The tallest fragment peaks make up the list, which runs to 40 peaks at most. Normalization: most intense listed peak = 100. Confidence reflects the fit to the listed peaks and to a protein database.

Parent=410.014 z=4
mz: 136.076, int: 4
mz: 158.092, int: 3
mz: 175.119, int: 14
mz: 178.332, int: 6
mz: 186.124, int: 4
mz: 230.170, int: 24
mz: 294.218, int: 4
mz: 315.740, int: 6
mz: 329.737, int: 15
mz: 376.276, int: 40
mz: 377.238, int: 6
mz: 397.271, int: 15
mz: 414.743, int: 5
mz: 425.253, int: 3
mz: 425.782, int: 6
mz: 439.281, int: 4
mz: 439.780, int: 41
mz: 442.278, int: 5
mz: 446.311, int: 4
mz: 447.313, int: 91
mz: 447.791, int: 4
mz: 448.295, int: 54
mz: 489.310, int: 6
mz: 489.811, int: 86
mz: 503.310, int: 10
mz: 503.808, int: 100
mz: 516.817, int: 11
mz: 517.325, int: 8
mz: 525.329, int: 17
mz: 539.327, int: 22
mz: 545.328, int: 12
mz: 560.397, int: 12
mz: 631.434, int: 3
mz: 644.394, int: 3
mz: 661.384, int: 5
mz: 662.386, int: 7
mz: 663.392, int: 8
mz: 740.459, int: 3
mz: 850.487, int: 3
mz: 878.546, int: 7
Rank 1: [TMT6plex]-K[TMT6plex]AYGQALAK[TMT6plex] (99%)
Mods: a TMT 6/10/11-plex tag on the N-terminus, a TMT 6/10/11-plex tag on K1 and a TMT 6/10/11-plex tag on K9
Cleavages seen: 7 of 8
Protein match: Transketolase (TKT, P29401)
Precursor neutral mass: 1636.027 Da
Order taken from the database: Y3-G4
Fragment annotation: 503.808 is b5^2, 447.313 is y2, 439.780 is b4^2, 376.276 is y1, 230.170 is cleaved tag, 539.327 is b6^2, 329.737 is b2^2, 560.397 is y3, 878.546 is b4, 294.218 is b1^2, 136.076 is immonium Y, 631.434 is y4

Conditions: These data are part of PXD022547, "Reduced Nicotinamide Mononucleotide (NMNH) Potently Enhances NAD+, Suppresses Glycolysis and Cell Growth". The specimen is from Homo sapiens. The sample: material: cultured cells. Digestion enzyme: trypsin. The instrument in this experiment was Orbitrap Fusion Lumos; ions were fragmented by HCD.